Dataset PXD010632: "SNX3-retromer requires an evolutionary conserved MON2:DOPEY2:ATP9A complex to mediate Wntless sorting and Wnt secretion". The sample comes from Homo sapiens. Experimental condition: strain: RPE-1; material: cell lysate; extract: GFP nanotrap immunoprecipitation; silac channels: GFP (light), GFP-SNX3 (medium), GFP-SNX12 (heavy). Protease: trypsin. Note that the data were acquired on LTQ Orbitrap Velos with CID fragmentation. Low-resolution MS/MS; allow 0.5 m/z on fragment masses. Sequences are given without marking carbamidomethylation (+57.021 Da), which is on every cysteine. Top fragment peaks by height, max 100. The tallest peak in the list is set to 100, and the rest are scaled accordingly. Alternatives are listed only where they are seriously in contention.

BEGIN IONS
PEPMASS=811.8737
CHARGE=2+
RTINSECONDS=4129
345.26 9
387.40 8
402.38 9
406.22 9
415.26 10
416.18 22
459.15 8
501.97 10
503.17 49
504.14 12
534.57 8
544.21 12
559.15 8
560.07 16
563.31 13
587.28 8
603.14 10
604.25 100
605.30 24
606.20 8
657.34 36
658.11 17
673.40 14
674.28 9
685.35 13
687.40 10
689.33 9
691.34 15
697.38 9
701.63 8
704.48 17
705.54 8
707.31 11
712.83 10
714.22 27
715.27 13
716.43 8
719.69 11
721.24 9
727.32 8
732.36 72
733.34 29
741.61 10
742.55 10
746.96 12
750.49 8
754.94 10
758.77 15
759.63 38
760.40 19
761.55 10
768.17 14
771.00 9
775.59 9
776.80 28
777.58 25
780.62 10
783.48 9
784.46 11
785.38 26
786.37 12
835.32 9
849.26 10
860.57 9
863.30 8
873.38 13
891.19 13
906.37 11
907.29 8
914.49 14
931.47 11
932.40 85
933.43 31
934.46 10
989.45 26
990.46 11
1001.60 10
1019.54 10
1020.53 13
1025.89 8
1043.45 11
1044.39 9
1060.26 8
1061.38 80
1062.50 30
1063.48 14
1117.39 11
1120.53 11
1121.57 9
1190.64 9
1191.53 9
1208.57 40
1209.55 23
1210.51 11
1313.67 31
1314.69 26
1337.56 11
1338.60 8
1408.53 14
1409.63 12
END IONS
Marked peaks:
| m/z | ion |
|---|---|
| 345.26 | y2 +CR[Label:13C(6)15N(4)] |
| 416.18 | y3 +A |
| 503.17 | y4 +S |
| 604.25 | y5 +T |
| 732.36 | y6 +Q |
| 402.38 | y7++ +A |
| 932.40 | y8 +E |
| 1061.38 | y9 +E |
| 1208.57 | y10 +F |
| 1337.56 | y11 +E |
| 1408.53 | y12 +A |
| 415.26 | b4 |
| 691.34 | b6 +FE |
| 1019.54 | b9 +EAQ |
| 1120.53 | b10 +T |
| 587.28 | y5-NH3 |
| 785.38 | y7-H2O |
| 1043.45 | y9-H2O |
| 1191.53 | y10-NH3 |
| 544.21 | b5-H2O |
| 873.38 | b8-H2O |
| 863.30 | a8 |
| 504.14 | y4 M+1 |
| 605.30 | y5 M+1 |
| 733.34 | y6 M+1 |
| 933.43 | y8 M+1 |
| 1062.50 | y9 M+1 |
| 1121.57 | b10 M+1 |
| 1209.55 | y10 M+1 |
| 1338.60 | y11 M+1 |
| 1409.63 | y12 M+1 |
Call: LTAEFEEAQTSACR[Label:13C(6)15N(4)], 99%
Formula: C60[13C]6H105N15[15N]4O26S
Error: +2.9 ppm
Cleavages seen: 11 of 13
Organism: Homo sapiens